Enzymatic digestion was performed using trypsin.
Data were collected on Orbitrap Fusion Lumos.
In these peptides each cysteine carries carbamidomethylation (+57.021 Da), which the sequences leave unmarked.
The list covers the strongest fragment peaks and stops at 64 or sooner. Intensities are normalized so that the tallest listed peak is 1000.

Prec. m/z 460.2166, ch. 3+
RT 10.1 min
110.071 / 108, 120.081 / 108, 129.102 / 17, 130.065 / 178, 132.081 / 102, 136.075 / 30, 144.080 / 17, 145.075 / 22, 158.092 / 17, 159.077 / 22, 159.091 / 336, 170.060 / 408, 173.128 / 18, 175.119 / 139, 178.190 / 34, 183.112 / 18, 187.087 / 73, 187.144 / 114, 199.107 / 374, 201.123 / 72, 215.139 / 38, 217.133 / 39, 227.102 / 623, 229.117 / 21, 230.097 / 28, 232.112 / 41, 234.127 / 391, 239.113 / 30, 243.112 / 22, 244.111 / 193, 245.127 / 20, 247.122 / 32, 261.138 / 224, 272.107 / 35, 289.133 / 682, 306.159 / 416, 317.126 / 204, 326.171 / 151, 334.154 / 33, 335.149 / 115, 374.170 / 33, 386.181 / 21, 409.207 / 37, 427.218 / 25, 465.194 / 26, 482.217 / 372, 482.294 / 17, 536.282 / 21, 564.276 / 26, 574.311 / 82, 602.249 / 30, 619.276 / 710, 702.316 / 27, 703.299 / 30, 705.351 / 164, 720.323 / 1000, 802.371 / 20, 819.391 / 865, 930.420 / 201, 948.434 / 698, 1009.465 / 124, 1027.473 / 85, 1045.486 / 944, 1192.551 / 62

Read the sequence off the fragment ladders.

Charge 3+ and m/z 460.2166 put the neutral mass of the precursor at 1377.628 Da.

We read the y series from the C-terminus, starting from water plus a proton (19.018):
y1 175.119: +156.101 = R
y2 335.149: +160.030 = C(+57.02)
y3 482.217: +147.068 = F
y4 619.276: +137.059 = H
y5 720.323: +101.047 = T
y6 819.391: +99.068 = V
y7 948.434: +129.043 = E
y8 1045.486: +97.052 = P
y9 1192.551: +147.065 = F
Last y -> MH+ (whole peptide): 186.08 = W

So the match is WFPEVTHFCR, and its mass works out to 1377.629 Da.

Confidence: 0.99
Assigned peaks: 110.071: imm. H, 120.081: imm. F, 158.092: y1-NH3, 159.091: imm. W, 173.128: VT-CO internal, 175.119: y1, 183.112: VT-H2O internal, 199.107: PE-CO internal, 201.123: VT internal, 217.133: FP-CO internal, 227.102: PE internal, 229.117: EV internal, 239.113: TH internal, 245.127: FP internal, 306.159: a2, 326.171: PEV internal, 334.154: b2, 335.149: y2, 374.170: FPE internal, 386.181: THF internal, 427.218: PEVT internal, 465.194: y3-NH3, 482.217: y3, 564.276: PEVTH internal, 602.249: y4-NH3, 619.276: y4, 702.316: y5-H2O, 703.299: y5-NH3, 720.323: y5, 802.371: y6-NH3, 819.391: y6, 930.420: y7-H2O, 948.434: y7, 1027.473: y8-H2O, 1045.486: y8, 1192.551: y9